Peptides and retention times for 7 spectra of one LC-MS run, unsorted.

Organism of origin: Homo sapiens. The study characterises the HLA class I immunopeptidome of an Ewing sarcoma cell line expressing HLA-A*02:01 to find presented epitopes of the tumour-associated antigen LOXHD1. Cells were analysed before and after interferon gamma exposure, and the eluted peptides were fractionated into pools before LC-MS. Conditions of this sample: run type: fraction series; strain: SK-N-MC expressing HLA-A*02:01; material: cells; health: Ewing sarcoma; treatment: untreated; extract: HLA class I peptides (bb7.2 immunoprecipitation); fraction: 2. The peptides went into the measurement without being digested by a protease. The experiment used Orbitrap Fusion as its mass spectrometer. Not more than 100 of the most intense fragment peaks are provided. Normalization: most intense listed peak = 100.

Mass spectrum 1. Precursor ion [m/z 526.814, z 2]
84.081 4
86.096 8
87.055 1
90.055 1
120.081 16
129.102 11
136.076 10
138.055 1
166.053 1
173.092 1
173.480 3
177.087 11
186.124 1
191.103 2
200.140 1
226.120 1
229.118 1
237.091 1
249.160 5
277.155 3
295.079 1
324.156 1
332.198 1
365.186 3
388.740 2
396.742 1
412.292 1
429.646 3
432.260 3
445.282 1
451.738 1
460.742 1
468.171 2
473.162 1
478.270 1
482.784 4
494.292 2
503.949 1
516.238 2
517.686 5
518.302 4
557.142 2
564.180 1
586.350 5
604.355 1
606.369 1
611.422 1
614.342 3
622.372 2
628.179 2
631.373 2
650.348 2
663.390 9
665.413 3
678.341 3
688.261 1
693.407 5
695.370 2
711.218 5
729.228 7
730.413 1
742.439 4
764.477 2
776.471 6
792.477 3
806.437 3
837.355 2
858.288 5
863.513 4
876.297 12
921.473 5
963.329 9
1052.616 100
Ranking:
1. YLIGKIKAM(ox): very strong, 99%
Fragment annotation: {"y1": 166.053, "y2": 237.091, "y3": 365.186, "y4": 478.270, "y5": 606.369, "y6": 663.390, "y6(2+)": 332.198, "y7": 776.471, "y7(2+)": 388.740, "y8(2+)": 445.282, "b2": 277.155, "y2-64": 173.092, "a2": 249.160, "precursor-17(2+)": 518.302, "precursor": 1052.616, "K-17 immonium": 84.081, "L/I immonium": 86.096, "Y immonium": 136.076}
Likely interfering peptide: RLPPASAVATA (2+), giving y1 90.055, y2 191.103, b6 622.372, b7 693.407, b8 792.477, b9 863.513
RT: 41.8 min

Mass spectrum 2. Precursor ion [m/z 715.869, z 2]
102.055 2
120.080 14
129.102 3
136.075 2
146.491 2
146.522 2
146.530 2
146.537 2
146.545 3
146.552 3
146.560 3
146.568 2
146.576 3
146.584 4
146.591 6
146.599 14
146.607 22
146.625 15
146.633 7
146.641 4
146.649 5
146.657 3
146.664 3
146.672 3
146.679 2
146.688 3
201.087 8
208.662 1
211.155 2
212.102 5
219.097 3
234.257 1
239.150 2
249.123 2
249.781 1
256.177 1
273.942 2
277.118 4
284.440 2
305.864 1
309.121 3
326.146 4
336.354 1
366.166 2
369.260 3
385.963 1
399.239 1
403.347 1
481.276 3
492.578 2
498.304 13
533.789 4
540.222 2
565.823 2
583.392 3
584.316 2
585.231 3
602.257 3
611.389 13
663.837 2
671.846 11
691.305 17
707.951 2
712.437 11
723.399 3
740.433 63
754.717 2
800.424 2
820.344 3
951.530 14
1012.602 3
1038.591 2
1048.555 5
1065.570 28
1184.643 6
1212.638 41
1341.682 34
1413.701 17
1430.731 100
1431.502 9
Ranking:
1. RVLELEPNNFEA: very strong, 99%
Fragment annotation: {"y2": 219.097, "y3": 366.166, "y6": 691.305, "y7": 820.344, "b2": 256.177, "b3": 369.260, "b4": 498.304, "b5": 611.389, "b6": 740.433, "b8": 951.530, "b9": 1065.570, "b10": 1212.638, "b11": 1341.682, "y2-18": 201.087, "b2-17": 239.150, "b4-17": 481.276, "b6-17": 723.399, "a5": 583.392, "a6": 712.437, "a10": 1184.643, "precursor": 1430.731, "internal PN": 212.102, "internal FE-28": 249.123, "internal FE": 277.118, "internal PNN": 326.146, "internal PNNFE": 602.257, "E immonium": 102.055, "F immonium": 120.080}
RT: 68.9 min

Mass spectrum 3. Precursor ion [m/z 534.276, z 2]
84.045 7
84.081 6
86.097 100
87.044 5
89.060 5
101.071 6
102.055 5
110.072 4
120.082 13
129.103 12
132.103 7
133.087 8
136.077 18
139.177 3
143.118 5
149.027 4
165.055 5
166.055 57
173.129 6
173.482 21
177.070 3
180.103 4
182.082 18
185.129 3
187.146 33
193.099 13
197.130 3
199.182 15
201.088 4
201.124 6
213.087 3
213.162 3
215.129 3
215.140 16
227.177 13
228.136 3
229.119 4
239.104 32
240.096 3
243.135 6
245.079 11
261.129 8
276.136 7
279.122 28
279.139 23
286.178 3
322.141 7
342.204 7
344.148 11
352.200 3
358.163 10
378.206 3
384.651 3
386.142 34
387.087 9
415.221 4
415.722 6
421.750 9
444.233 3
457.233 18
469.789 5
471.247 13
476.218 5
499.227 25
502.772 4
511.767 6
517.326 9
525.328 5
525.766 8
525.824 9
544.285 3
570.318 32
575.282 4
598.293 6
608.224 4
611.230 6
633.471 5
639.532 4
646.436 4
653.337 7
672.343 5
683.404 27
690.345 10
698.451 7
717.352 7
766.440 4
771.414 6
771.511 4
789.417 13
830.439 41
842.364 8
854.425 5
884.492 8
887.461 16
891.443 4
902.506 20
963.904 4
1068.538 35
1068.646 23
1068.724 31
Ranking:
1. TLAEFQVIM(ox): very strong, 99%
Fragment annotation: {"y1": 166.055, "y2": 279.139, "y3": 378.206, "y5": 653.337, "b2": 215.140, "b3": 286.178, "b4": 415.221, "b6": 690.345, "b7": 789.417, "b8": 902.506, "y2-18": 261.129, "b2-18": 197.130, "b5-18": 544.285, "b6-18": 672.343, "b7-18": 771.414, "b8-18": 884.492, "a2": 187.146, "precursor-17(2+)": 525.766, "internal AEFQ": 476.218, "E-18 immonium": 84.045, "L/I immonium": 86.097, "Q immonium": 101.071, "E immonium": 102.055, "F immonium": 120.082}
RT: 82.1 min

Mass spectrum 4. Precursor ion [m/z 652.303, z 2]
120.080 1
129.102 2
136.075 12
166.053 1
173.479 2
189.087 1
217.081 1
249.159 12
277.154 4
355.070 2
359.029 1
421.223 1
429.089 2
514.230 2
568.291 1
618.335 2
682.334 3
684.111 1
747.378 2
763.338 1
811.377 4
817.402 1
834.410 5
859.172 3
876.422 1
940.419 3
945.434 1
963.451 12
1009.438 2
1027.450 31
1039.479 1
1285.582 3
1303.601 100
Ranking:
1. YISEENFRVM(ox): very strong, 99%
Fragment annotation: {"y1": 166.053, "y3": 421.223, "y4": 568.291, "y5": 682.334, "y6": 811.377, "y7": 940.419, "y8": 1027.450, "y8(2+)": 514.230, "b2": 277.154, "b8": 1039.479, "y5-64": 618.335, "y6-64": 747.378, "y7-64": 876.422, "y8-64": 963.451, "y8-18": 1009.438, "a2": 249.159, "precursor": 1303.601, "F immonium": 120.080, "Y immonium": 136.075}
RT: 53.8 min

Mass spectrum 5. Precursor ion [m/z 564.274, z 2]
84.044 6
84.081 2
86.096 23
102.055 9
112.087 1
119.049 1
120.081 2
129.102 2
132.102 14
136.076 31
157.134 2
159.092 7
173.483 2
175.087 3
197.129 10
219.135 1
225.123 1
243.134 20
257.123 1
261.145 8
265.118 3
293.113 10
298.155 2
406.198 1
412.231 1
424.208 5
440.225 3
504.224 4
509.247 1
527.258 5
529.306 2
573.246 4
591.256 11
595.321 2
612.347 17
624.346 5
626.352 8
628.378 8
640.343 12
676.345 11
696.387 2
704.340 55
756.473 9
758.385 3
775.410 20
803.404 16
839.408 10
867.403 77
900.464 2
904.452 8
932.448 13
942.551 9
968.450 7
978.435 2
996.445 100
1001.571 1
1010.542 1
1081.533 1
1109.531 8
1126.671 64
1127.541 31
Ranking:
1. RM(ox)AESLYEI: very strong, 99%
Fragment annotation: {"y1": 132.102, "y2": 261.145, "y3": 424.208, "b4": 504.224, "b5": 591.256, "b6": 704.340, "b7": 867.403, "b8": 996.445, "y2-18": 243.134, "y3-18": 406.198, "b4-64": 440.225, "b5-64": 527.258, "b5-18": 573.246, "b6-64": 640.343, "b7-64": 803.404, "b8-64": 932.448, "b8-18": 978.435, "a6": 676.345, "a7": 839.408, "a8": 968.450, "precursor": 1127.541, "internal YE-28": 265.118, "internal YE": 293.113, "E-18 immonium": 84.044, "L/I immonium": 86.096, "E immonium": 102.055, "R-17 immonium": 112.087, "Y immonium": 136.076}
RT: 55.5 min

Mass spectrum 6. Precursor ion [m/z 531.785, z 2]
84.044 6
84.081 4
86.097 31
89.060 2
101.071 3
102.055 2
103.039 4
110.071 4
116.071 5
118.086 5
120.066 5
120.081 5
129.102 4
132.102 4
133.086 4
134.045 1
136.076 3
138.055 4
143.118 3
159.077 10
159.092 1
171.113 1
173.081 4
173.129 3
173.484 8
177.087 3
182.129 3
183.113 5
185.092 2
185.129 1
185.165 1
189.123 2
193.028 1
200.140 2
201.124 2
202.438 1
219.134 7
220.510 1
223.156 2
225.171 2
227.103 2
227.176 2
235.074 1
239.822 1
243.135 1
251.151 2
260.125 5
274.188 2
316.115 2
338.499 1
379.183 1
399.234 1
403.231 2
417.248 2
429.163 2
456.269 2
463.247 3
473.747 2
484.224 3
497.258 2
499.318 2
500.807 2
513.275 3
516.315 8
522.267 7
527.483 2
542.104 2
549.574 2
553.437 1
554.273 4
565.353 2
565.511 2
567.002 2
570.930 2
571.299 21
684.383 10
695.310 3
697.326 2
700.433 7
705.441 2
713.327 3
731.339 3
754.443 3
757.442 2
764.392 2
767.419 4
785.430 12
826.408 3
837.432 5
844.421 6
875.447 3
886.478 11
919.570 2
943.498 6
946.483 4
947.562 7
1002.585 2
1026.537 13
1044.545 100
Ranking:
1. RLWDLTTGT: very strong, 99%
Fragment annotation: {"y1": 120.066, "y2": 177.087, "y4": 379.183, "b3": 456.269, "b4": 571.299, "b5": 684.383, "b6": 785.430, "b7": 886.478, "b8": 943.498, "y1-18": 102.055, "y2-18": 159.077, "y3-18": 260.125, "b4-17": 554.273, "b6-18": 767.419, "b8-18(2+)": 463.247, "L/I immonium": 86.097, "W immonium": 159.092}
RT: 69.6 min

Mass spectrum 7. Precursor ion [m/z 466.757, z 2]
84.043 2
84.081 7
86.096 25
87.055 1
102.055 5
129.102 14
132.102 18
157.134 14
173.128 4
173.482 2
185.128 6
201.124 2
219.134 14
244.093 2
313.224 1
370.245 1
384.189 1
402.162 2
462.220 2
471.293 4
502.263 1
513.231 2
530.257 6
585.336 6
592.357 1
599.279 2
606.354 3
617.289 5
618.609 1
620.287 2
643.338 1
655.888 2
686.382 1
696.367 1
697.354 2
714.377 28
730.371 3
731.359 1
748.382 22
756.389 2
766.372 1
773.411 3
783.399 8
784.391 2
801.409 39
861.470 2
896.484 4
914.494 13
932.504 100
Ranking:
1. ALKGTNESL: very strong, 99%
Fragment annotation: {"y1": 132.102, "y2": 219.134, "y4": 462.220, "y6": 620.287, "y7": 748.382, "y8": 861.470, "b2": 185.128, "b3": 313.224, "b4": 370.245, "b5": 471.293, "b6": 585.336, "b7": 714.377, "b8": 801.409, "y2-18": 201.124, "y7-18": 730.371, "y7-17": 731.359, "b7-18": 696.367, "b7-17": 697.354, "b8-18": 783.399, "a2": 157.134, "a7": 686.382, "a8": 773.411, "precursor": 932.504, "internal NE": 244.093, "internal GTNE": 402.162, "E-18 immonium": 84.043, "K-17 immonium": 84.081, "L/I immonium": 86.096, "N immonium": 87.055, "E immonium": 102.055}
RT: 29.5 min